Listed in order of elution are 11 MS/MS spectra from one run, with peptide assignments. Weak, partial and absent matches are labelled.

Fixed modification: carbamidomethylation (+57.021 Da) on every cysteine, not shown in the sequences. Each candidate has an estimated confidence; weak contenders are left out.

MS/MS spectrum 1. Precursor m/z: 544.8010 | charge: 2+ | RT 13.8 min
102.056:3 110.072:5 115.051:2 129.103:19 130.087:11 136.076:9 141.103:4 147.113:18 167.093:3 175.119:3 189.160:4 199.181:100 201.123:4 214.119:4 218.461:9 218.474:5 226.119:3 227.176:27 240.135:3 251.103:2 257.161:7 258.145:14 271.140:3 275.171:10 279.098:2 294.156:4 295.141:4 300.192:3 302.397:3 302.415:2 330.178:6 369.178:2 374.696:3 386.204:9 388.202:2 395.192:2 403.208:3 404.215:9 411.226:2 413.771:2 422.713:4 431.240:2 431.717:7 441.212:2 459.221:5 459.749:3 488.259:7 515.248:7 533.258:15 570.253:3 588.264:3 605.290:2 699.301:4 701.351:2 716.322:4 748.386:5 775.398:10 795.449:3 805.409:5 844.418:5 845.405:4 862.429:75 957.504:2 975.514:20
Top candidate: ILSK(+114.04)EEQK - 0.99
Matched intensity: 77%
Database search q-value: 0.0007
Protein match: Mitochondrial inner membrane m-AAA protease component paraplegin (SPG7, Q9UQ90)
Position in protein: 562-569
Identified fragments: 102.056 immonium E; 129.103 y_1-H2O; 130.087 y_1-NH3; 147.113 y_1; 199.181 a_2; 201.123 int. LS; 227.176 b_2; 257.161 y_2-H2O; 258.145 y_2-NH3; 275.171 y_2; 330.178 int. SK(+114.04); 386.204 y_3-H2O; 388.202 y_5 2+; 404.215 y_3; 422.713 y_6-H2O 2+; 431.717 y_6 2+; 441.212 int. SK(+114.04)E-H2O; 459.221 int. SK(+114.04)E; 488.259 y_7 2+; 515.248 y_4-H2O; 533.258 y_4; 588.264 int. SK(+114.04)EE; 775.398 y_5; 844.418 y_6-H2O; 845.405 y_6-NH3; 862.429 y_6; 957.504 y_7-H2O; 975.514 y_7

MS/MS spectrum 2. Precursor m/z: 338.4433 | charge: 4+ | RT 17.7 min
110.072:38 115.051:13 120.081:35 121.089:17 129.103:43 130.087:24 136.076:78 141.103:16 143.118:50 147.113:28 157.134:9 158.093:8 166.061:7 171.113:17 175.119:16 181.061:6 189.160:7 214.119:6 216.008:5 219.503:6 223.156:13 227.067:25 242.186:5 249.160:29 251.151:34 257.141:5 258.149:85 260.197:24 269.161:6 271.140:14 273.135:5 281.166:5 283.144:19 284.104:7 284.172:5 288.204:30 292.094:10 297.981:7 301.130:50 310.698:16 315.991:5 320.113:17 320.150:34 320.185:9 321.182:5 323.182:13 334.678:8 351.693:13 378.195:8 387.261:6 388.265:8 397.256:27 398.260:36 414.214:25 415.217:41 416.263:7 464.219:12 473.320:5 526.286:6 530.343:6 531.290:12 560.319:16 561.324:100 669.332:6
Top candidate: AVAVK(+114.04)VAEGQHK - 0.90
Matched intensity: 17%
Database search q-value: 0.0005
Protein match: Lon protease homolog 2, peroxisomal (LONP2, Q86WA8)
Position in protein: 574-585
Identified fragments: 110.072 immonium H; 129.103 y_1-H2O; 130.087 y_1-NH3; 143.118 a_2; 147.113 y_1; 171.113 b_2; 284.172 y_2; 669.332 y_6

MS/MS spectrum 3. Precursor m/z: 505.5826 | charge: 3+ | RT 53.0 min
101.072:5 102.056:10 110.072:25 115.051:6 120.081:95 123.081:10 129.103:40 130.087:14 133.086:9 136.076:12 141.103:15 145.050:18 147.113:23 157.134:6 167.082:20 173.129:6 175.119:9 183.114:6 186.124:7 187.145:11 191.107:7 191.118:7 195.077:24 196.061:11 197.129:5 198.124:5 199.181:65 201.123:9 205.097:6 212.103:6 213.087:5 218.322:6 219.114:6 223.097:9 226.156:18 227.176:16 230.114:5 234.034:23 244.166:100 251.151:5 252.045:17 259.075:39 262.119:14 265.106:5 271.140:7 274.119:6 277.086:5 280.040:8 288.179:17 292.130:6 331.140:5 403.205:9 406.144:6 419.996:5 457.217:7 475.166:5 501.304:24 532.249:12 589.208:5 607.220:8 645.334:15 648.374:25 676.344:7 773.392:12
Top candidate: EM(+15.99)FNSK(+114.04)FGSIPK - 0.90
Matched intensity: 45%
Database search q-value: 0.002
Protein match: N-acetylgalactosamine kinase (GALK2, Q01415)
Position in protein: 24-35
Identified fragments: 102.056 a_1; 120.081 immonium F; 129.103 y_1-H2O; 130.087 y_1-NH3; 147.113 y_1; 213.087 b_2-CH4SO; 226.156 y_2-H2O; 244.166 y_2; 259.075 b_2-H2O; 274.119 int. FGS-H2O; 277.086 b_2; 292.130 int. FGS; 406.144 b_3-H2O; 501.304 y_5; 607.220 b_5-H2O; 648.374 y_6

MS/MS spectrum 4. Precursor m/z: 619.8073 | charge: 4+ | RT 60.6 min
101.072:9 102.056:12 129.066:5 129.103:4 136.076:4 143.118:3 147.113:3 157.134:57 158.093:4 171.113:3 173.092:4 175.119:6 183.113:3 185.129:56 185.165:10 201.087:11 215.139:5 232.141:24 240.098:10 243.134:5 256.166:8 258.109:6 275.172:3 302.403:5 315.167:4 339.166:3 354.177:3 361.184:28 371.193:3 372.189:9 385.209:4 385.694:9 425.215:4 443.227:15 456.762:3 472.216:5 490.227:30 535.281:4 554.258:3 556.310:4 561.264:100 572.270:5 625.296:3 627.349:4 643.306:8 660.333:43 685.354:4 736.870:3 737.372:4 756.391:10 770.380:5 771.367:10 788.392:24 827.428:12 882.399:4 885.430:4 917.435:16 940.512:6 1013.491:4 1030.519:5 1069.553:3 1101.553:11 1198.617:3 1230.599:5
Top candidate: VIM(+15.99)DYESLEKANHEEVLAAGK(+114.04) - 0.40; or VIM(+15.99)DYESLEK(+114.04)ANHEEVLAAGK - 0.05
Localization is not certain.
Identified fragments under the best match: 102.056 immonium E; 136.076 immonium Y; 185.165 a_2; 372.189 y_3-NH3; 443.227 y_4-NH3; 556.310 y_5-NH3

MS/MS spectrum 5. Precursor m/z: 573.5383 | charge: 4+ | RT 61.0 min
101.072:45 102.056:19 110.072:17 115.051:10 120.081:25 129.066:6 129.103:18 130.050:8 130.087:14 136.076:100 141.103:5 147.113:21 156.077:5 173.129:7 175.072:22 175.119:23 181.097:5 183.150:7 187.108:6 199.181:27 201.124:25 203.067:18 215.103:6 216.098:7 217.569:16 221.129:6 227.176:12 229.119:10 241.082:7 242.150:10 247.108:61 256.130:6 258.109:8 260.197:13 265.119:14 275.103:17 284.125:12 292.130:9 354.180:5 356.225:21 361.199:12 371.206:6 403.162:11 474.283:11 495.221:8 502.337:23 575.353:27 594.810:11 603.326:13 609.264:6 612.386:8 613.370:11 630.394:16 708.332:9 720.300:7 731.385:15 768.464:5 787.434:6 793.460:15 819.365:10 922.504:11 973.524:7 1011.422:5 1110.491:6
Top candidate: EYQNVHEEVLQEYQK(+114.04)IK - 0.90
Matched intensity: 42%
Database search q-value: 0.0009
Protein match: RNA polymerase II elongation factor ELL2 (ELL2, O00472)
Position in protein: 585-601
Identified fragments: 101.072 immonium Q; 102.056 a_1; 110.072 immonium H; 129.103 y_1-H2O; 130.087 y_1-NH3; 136.076 immonium Y; 147.113 y_1; 260.197 y_2; 265.119 a_2; 275.103 b_2-H2O; 403.162 b_3-H2O; 495.221 int. VHEE; 502.337 y_3; 612.386 y_4-H2O; 613.370 y_4-NH3; 630.394 y_4; 793.460 y_5; 922.504 y_6; 1011.422 b_8-H2O; 1110.491 b_9-H2O

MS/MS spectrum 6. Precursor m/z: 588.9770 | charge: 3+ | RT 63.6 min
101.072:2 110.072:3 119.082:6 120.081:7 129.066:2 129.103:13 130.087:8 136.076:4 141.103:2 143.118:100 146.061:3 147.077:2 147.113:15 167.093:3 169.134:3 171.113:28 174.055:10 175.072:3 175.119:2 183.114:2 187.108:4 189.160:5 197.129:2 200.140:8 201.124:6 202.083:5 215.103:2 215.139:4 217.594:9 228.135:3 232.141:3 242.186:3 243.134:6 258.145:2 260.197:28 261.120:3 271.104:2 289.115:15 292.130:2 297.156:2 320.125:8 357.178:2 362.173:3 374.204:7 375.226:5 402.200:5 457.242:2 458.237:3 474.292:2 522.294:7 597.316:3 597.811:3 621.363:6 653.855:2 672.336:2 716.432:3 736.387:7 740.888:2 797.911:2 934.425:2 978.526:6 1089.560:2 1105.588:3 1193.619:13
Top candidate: AVSSNISQK(+114.04)DVFDLK - 0.99
Matched intensity: 75%
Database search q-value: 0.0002
Protein match: Intermembrane lipid transfer protein VPS13C (VPS13C, Q709C8)
Position in protein: 1586-1600
Identified fragments: 101.072 immonium Q; 120.081 immonium F; 129.103 y_1-H2O; 130.087 y_1-NH3; 143.118 a_2; 147.077 int. SS-CO; 147.113 y_1; 171.113 b_2; 175.072 int. SS; 183.114 int. IS-H2O; 187.108 int. VS; 200.140 int. NI-CO; 201.124 int. IS; 202.083 int. SN; 215.103 int. DV; 228.135 int. NI; 242.186 y_2-H2O; 258.145 b_3; 260.197 y_2; 271.104 int. SSN-H2O; 289.115 int. SSN; 362.173 int. DVF; 375.226 y_3; 402.200 int. SSNI; 457.242 int. K(+114.04)DV; 458.237 int. SQK(+114.04); 522.294 y_4; 597.316 y_9 2+; 621.363 y_5; 653.855 y_10 2+; 736.387 y_6; 797.911 y_13 2+; 978.526 y_7; 1089.560 y_8-NH3; 1193.619 y_9

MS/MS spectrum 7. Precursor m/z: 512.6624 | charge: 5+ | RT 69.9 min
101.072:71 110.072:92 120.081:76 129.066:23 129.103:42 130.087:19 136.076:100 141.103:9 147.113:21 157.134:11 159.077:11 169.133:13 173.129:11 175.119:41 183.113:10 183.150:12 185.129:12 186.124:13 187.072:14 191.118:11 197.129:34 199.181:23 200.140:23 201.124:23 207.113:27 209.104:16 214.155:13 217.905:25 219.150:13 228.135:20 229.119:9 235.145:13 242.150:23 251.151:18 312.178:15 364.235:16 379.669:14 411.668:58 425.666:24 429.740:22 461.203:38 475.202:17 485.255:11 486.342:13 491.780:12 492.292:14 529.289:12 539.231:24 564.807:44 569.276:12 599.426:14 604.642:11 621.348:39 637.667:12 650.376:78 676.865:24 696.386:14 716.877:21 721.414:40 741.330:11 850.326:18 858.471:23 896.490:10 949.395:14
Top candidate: VGDHM(+15.99)M(+15.99)FVQLQLAAQHAPLQHR - 0.99
Matched intensity: 54%
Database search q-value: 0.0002
Protein match: Midnolin (MIDN, Q504T8)
Position in protein: 145-166
Identified fragments: 101.072 immonium Q; 110.072 immonium H; 120.081 immonium F; 129.103 a_2; 157.134 int. LA-CO; 175.119 y_1; 185.129 int. LA; 200.140 int. VQ-CO; 209.104 int. HA; 214.155 int. QL-CO; 228.135 int. VQ; 242.150 int. QL; 312.178 y_2; 425.666 b_7 2+; 429.740 y_7 2+; 475.202 b_8 2+; 485.255 y_8-NH3 2+; 529.289 y_9 2+; 539.231 b_9 2+; 564.807 y_10 2+; 621.348 y_11 2+; 650.376 y_5; 676.865 y_12-NH3 2+; 721.414 y_6; 850.326 b_7; 858.471 y_7; 949.395 b_8

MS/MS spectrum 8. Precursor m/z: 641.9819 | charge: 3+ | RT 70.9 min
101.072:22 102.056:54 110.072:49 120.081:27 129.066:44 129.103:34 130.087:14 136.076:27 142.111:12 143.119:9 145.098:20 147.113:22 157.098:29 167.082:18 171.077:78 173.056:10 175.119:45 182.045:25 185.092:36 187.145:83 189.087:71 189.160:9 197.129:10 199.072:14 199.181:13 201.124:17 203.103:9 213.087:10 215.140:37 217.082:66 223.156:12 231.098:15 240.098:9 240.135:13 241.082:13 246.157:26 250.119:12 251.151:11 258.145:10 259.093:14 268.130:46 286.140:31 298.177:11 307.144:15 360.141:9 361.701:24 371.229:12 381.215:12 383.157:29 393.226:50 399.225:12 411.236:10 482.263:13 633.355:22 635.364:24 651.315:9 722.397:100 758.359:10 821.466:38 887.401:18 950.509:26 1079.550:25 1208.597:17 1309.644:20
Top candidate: TDPSTLTEEEVSK(+114.04)FAR - 0.99
Matched intensity: 44%
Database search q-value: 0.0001
Protein match: Monofunctional C1-tetrahydrofolate synthase, mitochondrial (MTHFD1L, Q6UB35)
Position in protein: 548-563
Identified fragments: 102.056 immonium E; 120.081 immonium F; 175.119 y_1; 189.087 a_2; 199.072 b_2-H2O; 217.082 b_2; 246.157 y_2; 286.140 a_3; 360.141 int. TEE; 361.701 y_5 2+; 383.157 b_4-H2O; 393.226 y_3; 399.225 int. PSTL; 411.236 y_6 2+; 635.364 y_4; 722.397 y_5; 821.466 y_6; 950.509 y_7; 1079.550 y_8; 1208.597 y_9; 1309.644 y_10

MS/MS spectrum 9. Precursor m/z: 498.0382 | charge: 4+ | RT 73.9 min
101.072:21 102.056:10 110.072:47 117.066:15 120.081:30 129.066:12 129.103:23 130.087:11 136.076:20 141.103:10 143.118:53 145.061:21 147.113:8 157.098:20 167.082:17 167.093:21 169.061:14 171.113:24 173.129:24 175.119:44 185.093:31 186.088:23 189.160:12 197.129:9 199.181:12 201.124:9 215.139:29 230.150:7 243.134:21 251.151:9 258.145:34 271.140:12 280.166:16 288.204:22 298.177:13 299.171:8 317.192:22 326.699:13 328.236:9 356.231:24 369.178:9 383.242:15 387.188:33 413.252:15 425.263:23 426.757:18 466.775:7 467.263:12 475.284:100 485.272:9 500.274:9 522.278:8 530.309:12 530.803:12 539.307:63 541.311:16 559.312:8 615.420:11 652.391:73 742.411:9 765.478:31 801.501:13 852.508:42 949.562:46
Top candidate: SGIEIK(+114.04)LGQPSIINHIR - 0.99
Matched intensity: 84%
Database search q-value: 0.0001
Protein match: BTB/POZ domain-containing protein 9 (BTBD9, Q96Q07)
Position in protein: 320-336
Identified fragments: 101.072 immonium Q; 102.056 immonium E; 110.072 immonium H; 117.066 a_2; 143.118 int. GI-CO; 145.061 b_2; 157.098 int. PS-CO; 167.082 int. PS-H2O; 171.113 int. GI; 173.129 int. SI-CO; 175.119 y_1; 185.093 int. PS; 186.088 int. GQ; 201.124 int. SI; 215.139 int. IE-CO; 230.150 a_3; 243.134 int. IE; 251.151 int. HI; 258.145 b_3; 280.166 int. PSI-H2O; 288.204 y_2; 298.177 int. PSI; 299.171 int. LGQ; 317.192 y_8 3+; 326.699 y_5 2+; 328.236 int. IK(+114.04)-CO; 356.231 int. IK(+114.04); 369.178 b_4-H2O; 383.242 y_6 2+; 387.188 b_4; 413.252 int. K(+114.04)LG; 425.263 y_3; 426.757 y_7 2+; 466.775 y_8-NH3 2+; 467.263 int. EIK(+114.04)-H2O; 475.284 y_8 2+; 485.272 int. EIK(+114.04); 500.274 b_5; 522.278 y_4-NH3; 530.309 y_9-H2O 2+; 530.803 y_9-NH3 2+; 539.307 y_4; 541.311 int. K(+114.04)LGQ; 559.312 y_10-NH3 2+; 652.391 y_5; 742.411 b_6; 765.478 y_6; 852.508 y_7; 949.562 y_8

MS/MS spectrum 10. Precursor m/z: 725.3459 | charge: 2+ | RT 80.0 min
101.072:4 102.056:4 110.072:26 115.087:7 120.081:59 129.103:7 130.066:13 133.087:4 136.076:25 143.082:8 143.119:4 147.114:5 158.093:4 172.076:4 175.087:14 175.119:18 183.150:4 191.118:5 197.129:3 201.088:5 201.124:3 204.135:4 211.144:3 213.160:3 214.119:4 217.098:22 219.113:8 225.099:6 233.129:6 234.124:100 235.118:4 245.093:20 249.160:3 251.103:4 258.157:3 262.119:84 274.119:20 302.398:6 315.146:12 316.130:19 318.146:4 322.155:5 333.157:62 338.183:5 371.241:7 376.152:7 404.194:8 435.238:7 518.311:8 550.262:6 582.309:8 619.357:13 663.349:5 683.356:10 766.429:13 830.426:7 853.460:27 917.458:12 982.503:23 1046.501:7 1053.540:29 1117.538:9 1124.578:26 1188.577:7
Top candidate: NFAAESFTFLM(+15.99)R - 0.99
Matched intensity: 75%
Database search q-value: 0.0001
Protein match: Small subunit processome component 20 homolog (UTP20, O75691)
Position in protein: 187-198
Identified fragments: 102.056 immonium E; 115.087 int. AA-CO; 120.081 immonium F; 143.082 int. AA; 158.093 y_1-NH3; 175.119 y_1; 191.118 int. FA-CO; 201.088 int. AE; 219.113 int. FA; 234.124 a_2; 245.093 b_2-NH3; 258.157 y_2-CH4SO; 262.119 b_2; 315.146 b_3-H2O; 316.130 b_3-NH3; 322.155 y_2; 333.157 b_3; 371.241 y_3-CH4SO; 404.194 b_4; 435.238 y_3; 518.311 y_4-CH4SO; 550.262 y_9-H2O 2+; 582.309 y_4; 619.357 y_5-CH4SO; 683.356 y_5; 766.429 y_6-CH4SO; 830.426 y_6; 853.460 y_7-CH4SO; 917.458 y_7; 982.503 y_8-CH4SO; 1046.501 y_8; 1053.540 y_9-CH4SO; 1117.538 y_9; 1124.578 y_10-CH4SO; 1188.577 y_10

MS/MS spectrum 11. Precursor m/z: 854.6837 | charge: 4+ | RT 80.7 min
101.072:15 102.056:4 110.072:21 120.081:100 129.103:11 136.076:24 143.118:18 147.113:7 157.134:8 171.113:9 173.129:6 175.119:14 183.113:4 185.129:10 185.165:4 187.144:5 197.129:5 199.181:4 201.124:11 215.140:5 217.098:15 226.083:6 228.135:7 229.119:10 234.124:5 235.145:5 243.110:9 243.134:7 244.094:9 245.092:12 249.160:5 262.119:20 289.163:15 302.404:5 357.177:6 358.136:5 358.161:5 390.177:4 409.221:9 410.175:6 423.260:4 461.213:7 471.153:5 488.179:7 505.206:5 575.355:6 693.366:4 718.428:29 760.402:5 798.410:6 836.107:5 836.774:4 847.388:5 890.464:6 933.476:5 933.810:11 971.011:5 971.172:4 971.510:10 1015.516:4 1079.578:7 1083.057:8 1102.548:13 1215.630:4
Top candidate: FNQDLEYLDLSHNQLQK(+114.04)ISCHPIVSFR - 0.90
Matched intensity: 69%
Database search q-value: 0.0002
Protein match: Toll-like receptor 6 (TLR6, Q9Y2C9)
Position in protein: 98-124
Identified fragments: 101.072 immonium Q; 102.056 immonium E; 110.072 immonium H; 120.081 immonium F; 136.076 immonium Y; 173.129 int. LS-CO; 175.119 y_1; 183.113 int. LS-H2O; 201.124 int. LS; 215.140 int. LE-CO; 229.119 int. DL; 234.124 a_2; 243.110 int. NQ; 243.134 int. LE; 244.094 int. QD; 245.092 b_2-NH3; 262.119 b_2; 357.177 int. QDL; 358.136 int. NQD; 358.161 int. DLE; 390.177 b_3; 409.221 y_3; 488.179 b_4-NH3; 505.206 b_4; 693.366 y_16 3+; 718.428 y_6; 798.410 y_19 3+; 836.107 y_20 3+; 890.464 y_21 3+; 933.476 y_22 3+; 933.810 y_22 3+ iso1; 971.011 y_15 2+; 971.172 y_23 3+; 971.510 y_23 3+ iso1; 1015.516 y_8; 1083.057 y_17 2+; 1102.548 y_9; 1215.630 y_10

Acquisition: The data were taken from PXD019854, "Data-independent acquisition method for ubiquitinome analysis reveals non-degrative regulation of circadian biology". The biological source of the sample is Homo sapiens. Conditions of this sample: strain: U2OS; material: cells; treatment: MG132 (proteasome inhibitor); dose: 10 µM; time: 4 h; medium: DMEM with 10% fetal bovine serum; extract: diGly (K-ε-GG) antibody enrichment; fraction: pool P1. Proteolytic enzyme: trypsin. The peptide ions were fragmented by HCD; the mass spectrometer was Q Exactive.